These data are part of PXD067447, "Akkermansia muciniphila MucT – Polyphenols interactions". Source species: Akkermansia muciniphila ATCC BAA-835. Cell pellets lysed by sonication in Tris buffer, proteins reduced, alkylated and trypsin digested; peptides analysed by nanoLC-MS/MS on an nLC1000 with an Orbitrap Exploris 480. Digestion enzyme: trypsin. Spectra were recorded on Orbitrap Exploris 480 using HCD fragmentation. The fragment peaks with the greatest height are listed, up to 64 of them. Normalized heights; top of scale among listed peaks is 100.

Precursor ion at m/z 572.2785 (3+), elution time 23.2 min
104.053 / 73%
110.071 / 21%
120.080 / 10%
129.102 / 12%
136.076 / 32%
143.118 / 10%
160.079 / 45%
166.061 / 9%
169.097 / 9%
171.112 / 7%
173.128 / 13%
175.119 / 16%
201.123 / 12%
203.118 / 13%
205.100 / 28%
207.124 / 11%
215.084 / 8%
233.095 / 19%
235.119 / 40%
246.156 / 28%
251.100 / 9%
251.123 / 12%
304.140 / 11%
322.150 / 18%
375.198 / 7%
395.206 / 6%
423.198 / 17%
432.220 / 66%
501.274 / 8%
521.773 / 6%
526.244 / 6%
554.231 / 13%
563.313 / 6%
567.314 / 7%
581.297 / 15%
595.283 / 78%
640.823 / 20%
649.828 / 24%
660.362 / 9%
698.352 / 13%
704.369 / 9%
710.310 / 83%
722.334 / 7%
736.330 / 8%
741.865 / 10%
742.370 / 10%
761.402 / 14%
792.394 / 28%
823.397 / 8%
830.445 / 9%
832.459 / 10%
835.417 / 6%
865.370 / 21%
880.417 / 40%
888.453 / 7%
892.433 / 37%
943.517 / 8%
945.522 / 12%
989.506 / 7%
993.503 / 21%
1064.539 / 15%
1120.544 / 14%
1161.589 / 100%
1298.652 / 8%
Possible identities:
1) MTSPHPALGIDYGEAR: 0.99
Modifications: none; Mass error: -0.5 ppm; Explained intensity: 77%; Protein: Putative pre-16S rRNA nuclease (Amuc_1191, B2URD1); Observed mass: 1713.814 Da
Peak identities: 175.12: y1 | 246.16: y2 | 375.20: y3 | 432.22: y4 | 595.28: y5 | 710.31: y6 | 823.40: y7 | 880.42: y8 | 993.50: y9 | 1064.54: y10 | 1161.59: y11 | 581.30: y11^2 | 1298.65: y12 | 649.83: y12^2 | 698.35: y13^2 | 741.87: y14^2 | 792.39: y15^2 | 233.10: b2 | 722.33: b7 | 835.42: b8 | 892.43: b9 | 1120.54: b11 | 640.82: y12-18^2 | 215.08: b2-18 | 205.10: a2 | 143.12: internal LG-28 | 169.10: internal PA | 171.11: internal LG | 207.12: internal PH-28 | 235.12: internal PH | 304.14: internal SPH-18 | 322.15: internal SPH | 423.20: internal TSPH | 567.31: internal PALGID | 104.05: immonium M | 110.07: immonium H | 136.08: immonium Y | 742.37: y14^2 iso1